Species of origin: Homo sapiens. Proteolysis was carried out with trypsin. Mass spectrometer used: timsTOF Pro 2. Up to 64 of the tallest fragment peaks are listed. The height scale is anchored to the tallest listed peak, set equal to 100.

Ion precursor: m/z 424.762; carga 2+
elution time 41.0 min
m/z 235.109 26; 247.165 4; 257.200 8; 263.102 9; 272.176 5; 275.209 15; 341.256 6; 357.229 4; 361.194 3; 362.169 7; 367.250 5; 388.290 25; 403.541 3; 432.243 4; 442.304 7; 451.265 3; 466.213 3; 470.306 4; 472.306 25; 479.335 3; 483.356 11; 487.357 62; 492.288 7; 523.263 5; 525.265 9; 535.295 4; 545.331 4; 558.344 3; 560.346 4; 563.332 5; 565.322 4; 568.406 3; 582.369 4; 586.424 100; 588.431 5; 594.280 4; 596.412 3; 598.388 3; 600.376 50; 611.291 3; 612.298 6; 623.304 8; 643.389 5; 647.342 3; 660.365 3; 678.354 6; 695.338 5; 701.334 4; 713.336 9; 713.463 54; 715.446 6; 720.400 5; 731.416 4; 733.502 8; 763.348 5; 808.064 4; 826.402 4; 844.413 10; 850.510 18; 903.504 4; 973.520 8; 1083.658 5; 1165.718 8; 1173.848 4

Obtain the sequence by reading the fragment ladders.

Precursor m/z 424.762 at 2+ works out to 847.509 Da neutral mass.

Beginning at water plus a proton (19.018), read the y ions from the C-terminus:
y2 275.209: +256.191 = tentatively K + K
y3 388.290: +113.081 = L/I
y4 487.357: +99.067 = V
y5 586.424: +99.067 = V
y6 733.502: +147.078 = F
The whole peptide (MH+) lies 115.01 above the last y ion, matching D

With a proton (1.007) as the starting point, the b ladder from the N-terminus reads:
b2 263.102: +262.095 = a gap that could be D + F, or M + M
b3 362.169: +99.067 = V

Combined: DFVVL(256.191 Da). These steps give only the mass of each gap. Read L as L or I.

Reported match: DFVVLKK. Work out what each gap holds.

- KK: calculated 256.190, observed 256.191
Peptide mass: 847.517 Da (calculated).

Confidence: firm, 98%
Assignments:
a2	235.109
b2	263.102
y2	275.209
b3	362.169
y6^2	367.250
y3	388.290
y4	487.357
y5	586.424
y6	733.502